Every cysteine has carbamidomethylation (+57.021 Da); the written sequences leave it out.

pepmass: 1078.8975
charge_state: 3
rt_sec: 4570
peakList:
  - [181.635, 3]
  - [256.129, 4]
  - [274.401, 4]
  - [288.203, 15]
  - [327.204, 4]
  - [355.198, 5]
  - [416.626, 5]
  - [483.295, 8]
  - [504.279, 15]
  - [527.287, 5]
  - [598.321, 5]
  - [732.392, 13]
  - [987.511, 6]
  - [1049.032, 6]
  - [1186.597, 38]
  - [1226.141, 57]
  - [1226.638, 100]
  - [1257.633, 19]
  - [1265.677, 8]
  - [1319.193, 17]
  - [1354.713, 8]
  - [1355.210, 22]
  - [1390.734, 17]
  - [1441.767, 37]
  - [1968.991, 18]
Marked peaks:
int. PGT: 256.129
y2: 288.203
b4: 327.204
int. KPE: 355.198
int. PGTVK: 483.295
y4: 504.279
b6: 527.287
b7: 598.321
y6: 732.392
y18 2+: 1049.032
y10: 1186.597
y22 2+: 1226.141
y22 2+ iso1: 1226.638
y11: 1257.633
y24 2+: 1319.193
y25 2+: 1354.713
y25 2+ iso1: 1355.210
y17: 1968.991
Suggested sequence: VGLGEAASVPGTVKPEDKLEAPELDLDSELR, highly likely, 90%
Molecular formula: C140H232N36O51
Matched intensity: 82%
From protein: Titin (Ttn, A2ASS6)
Location: 25790-25820
Species: Mus musculus
Observed mass: 3233.671 Da
Order not shown by the fragments: V1-G4, E5-A6, S8-V9, P10-V13, P15-E20, P22-D25, L26-D27, S28-E29, L30-R31

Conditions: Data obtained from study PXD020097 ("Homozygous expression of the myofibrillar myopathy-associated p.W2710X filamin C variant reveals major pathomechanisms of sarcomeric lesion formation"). Organism(s): Mus musculus. Conditions of this sample: material: soleus muscle fiber sarcoplasm, laser-microdissected; extract: tryptic digest. The enzyme used for digestion was trypsin. Which instrument? Q Exactive.